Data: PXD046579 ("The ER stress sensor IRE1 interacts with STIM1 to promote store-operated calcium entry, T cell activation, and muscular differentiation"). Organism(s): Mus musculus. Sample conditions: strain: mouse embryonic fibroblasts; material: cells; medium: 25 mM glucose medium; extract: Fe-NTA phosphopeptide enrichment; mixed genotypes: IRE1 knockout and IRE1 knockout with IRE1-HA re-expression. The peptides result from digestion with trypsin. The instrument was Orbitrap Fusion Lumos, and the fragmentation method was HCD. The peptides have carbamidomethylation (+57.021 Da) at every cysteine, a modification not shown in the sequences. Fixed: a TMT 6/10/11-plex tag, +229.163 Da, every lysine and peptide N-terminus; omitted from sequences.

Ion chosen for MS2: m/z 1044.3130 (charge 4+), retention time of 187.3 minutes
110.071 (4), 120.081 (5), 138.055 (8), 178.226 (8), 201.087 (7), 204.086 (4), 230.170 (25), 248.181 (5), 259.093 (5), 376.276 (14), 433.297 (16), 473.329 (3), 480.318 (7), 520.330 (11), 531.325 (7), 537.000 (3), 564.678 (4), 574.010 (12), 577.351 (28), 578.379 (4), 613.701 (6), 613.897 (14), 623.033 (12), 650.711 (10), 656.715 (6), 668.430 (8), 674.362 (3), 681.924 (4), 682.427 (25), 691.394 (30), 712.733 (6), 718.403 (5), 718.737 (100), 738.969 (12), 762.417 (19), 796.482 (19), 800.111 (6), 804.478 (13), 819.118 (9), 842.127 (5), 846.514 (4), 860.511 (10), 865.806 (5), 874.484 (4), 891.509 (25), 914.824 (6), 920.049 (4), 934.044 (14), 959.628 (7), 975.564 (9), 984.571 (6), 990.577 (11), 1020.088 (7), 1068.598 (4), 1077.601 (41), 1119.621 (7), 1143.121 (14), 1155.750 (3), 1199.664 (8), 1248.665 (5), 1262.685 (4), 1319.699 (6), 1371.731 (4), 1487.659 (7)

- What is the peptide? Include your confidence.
    TIGTKPVAHIDQFTADMLGSAELAEEVSLNGSGK, probability 0.99

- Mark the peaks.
  376.276: y(1), 433.297: y(2), 520.330: y(3), 577.351: y(4), 691.394: y(5), 804.478: y(6), 891.509: y(7), 990.577: y(8), 1119.621: y(9), 1248.665: y(10), 1319.699: y(11), 959.628: b(5), 480.318: b(5) 2+, 1155.750: b(7), 578.379: b(7) 2+, 613.897: b(8) 2+, 682.427: b(9) 2+, 738.969: b(10) 2+, 796.482: b(11) 2+, 531.325: b(11) 3+, 860.511: b(12) 2+, 574.010: b(12) 3+, 934.044: b(13) 2+, 623.033: b(13) 3+, 984.571: b(14) 2+, 656.715: b(14) 3+, 1020.088: b(15) 2+, 1077.601: b(16) 2+, 718.737: b(16) 3+, 1143.121: b(17) 2+, 762.417: b(17) 3+, 1199.664: b(18) 2+, 800.111: b(18) 3+, 819.118: b(19) 3+, 1371.731: b(22) 2+, 914.824: b(22) 3+, 674.362: y(5)-NH3, 874.484: y(7)-NH3, 975.564: b(14)-H2O 2+, 1068.598: b(16)-H2O 2+, 1262.685: b(20)-H2O 2+, 473.329: a(3), 201.087: AE internal, 259.093: EE internal, 110.071: imm H, 120.081: imm F, 230.170: intact tag

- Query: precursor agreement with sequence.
  Calculated m/z: 1044.3132; error: -0.2 ppm.

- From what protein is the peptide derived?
  T-complex protein 1 subunit delta (Cct4, P80315), residues 339 to 372.

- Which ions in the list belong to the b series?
  b5, b7, b8, b9, b10, b11, b12, b13, b14, b15, b16, b17, b18, b19 and b22.

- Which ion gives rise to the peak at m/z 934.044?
  That peak, m/z 934.044, is b(13) 2+: the first 13 residues (TIGTKPVAHIDQF), charge 2+.